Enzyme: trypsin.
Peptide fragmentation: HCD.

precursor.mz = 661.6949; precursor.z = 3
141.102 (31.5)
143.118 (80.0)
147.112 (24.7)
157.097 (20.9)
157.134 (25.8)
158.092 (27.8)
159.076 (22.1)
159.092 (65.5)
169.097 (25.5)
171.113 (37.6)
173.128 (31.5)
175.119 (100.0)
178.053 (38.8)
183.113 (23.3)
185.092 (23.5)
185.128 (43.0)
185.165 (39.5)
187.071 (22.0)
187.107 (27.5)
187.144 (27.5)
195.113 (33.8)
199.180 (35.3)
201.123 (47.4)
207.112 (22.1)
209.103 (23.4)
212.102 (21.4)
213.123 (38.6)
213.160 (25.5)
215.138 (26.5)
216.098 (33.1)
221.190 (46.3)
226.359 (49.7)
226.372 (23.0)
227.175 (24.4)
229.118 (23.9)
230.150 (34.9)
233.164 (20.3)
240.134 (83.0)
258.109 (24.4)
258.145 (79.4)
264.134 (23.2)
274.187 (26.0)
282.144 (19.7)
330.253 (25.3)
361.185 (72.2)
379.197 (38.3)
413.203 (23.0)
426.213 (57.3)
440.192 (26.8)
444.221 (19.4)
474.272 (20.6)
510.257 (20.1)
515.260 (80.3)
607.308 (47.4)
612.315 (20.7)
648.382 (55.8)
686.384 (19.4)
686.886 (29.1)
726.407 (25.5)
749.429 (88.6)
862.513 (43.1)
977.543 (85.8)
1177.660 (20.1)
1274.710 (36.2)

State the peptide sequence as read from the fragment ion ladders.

A precursor at m/z 661.6949 with charge 3+ means a neutral mass of 1982.063 Da.

Reading the y ions from the C-terminus, with water plus a proton (19.018) as the start:
y1 175.119: +156.101 = R
y2 274.187: +99.068 = V
y(n) 648.382: +374.195 = unidentified residues
y(n) 749.429: +101.047 = T
y(n) 862.513: +113.084 = L/I
y(n) 977.543: +115.030 = D
y(n) 1177.660: +200.117 = a mass that would fit L/I + S, or T + V
y(n) 1274.710: +97.050 = P
From the last y ion up to MH+: 708.36 = unidentified residues

Here is the b series, read from the N-terminus and starting from a proton (1.007):
b1 157.097: +156.090 = V with the terminal +57.02
b2 258.145: +101.048 = T
b3 444.221: +186.076 = W
b4 515.260: +71.039 = A
b5 612.315: +97.055 = P

b 612.315 plus y 1274.710 differs from the neutral mass plus two protons by 97.05 = P

Putting the steps together: (+57.02)-VTWAPPP{200.117}DLT{374.195}VR. This is not a full sequence. Each L may be isoleucine.

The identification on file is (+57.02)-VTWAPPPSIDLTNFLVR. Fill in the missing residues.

The gap of 200.117 is SI, calculated 200.116.
The gap of 374.195 is NFL, calculated 374.195.
Peptide mass: 1982.063 Da (calculated).

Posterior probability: 90%
Annotation:
  141.102 int(AP-CO)
  157.097 b1
  158.092 y1-NH3
  159.092 imm W
  169.097 int(AP)
  173.128 int(SI-CO)
  175.119 y1
  183.113 int(SI-H2O)
  185.092 int(PS)
  185.165 int(LV-CO)
  187.144 int(LT-CO)
  195.113 int(PP)
  201.123 int(SI)
  213.160 int(LV)
  215.138 int(LT)
  216.098 int(TN)
  229.118 int(ID)
  230.150 a2
  240.134 b2-H2O
  258.145 b2
  264.134 int(PPS-H2O)
  274.187 y2
  282.144 int(PPS)
  379.197 int(PPPS)
  413.203 int(PSID)
  426.213 b3-H2O
  444.221 b3
  474.272 int(NFLV)
  510.257 int(PPSID)
  515.260 b4
  607.308 int(PPPSID)
  612.315 b5
  648.382 y5
  686.384 y12^2
  686.886 y12^2 isotope
  749.429 y6
  862.513 y7
  977.543 y8
  1177.660 y10
  1274.710 y11